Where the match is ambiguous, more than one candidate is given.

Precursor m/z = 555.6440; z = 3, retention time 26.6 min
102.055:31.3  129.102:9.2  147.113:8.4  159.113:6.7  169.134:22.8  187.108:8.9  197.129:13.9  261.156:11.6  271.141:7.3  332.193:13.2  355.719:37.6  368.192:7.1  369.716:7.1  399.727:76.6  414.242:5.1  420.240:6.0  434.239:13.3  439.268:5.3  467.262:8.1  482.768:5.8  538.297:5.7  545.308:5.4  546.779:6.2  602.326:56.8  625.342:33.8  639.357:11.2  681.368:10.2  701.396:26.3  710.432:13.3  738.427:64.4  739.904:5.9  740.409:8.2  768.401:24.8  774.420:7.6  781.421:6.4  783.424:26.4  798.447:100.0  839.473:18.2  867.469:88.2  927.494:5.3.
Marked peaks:
| m/z | ion |
|---|---|
| 147.11 | y1 |
| 261.16 | y2 |
| 332.19 | y3 |
| 545.31 | y5 |
| 602.33 | y6 |
| 701.40 | y7 |
| 798.45 | y8 |
| 399.73 | y8++ |
| 927.49 | y9 |
| 739.90 | y15++ |
| 783.42 | y16++ |
| 187.11 | b2 |
| 414.24 | b4 |
| 625.34 | b7 |
| 738.43 | b8 |
| 369.72 | b8++ |
| 867.47 | b9 |
| 434.24 | b9++ |
| 482.77 | b10++ |
| 129.10 | y1-H2O |
| 781.42 | y8-NH3 |
| 774.42 | y16-H2O++ |
| 159.11 | a2 |
| 710.43 | a8 |
| 839.47 | a9 |
| 169.13 | internal-PV-CO |
| 197.13 | internal-PV |
| 271.14 | internal-VGN |
| 368.19 | internal-PVGN |
| 467.26 | internal-PVGNV |
| 538.30 | internal-PVGNVA |
| 102.06 | immonium E |
| 740.41 | y15++ 13C |
Call: VSARGPGLEPVGNVANK, very high, 99%
Theoretical neutral mass: 1663.9006 Da; Precursor error: +5.8 ppm; Cleavages seen: 12 of 16; Source protein: Filamin-C (FLNC, Q14315); Protein positions: 378-394; Organism: Homo sapiens; Residues whose order the peaks leave open: A3-R4, G5-G7, N13-V14

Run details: The sample was sourced from Homo sapiens. Enzymatic digestion was performed using trypsin. The experiment used HCD for fragmentation.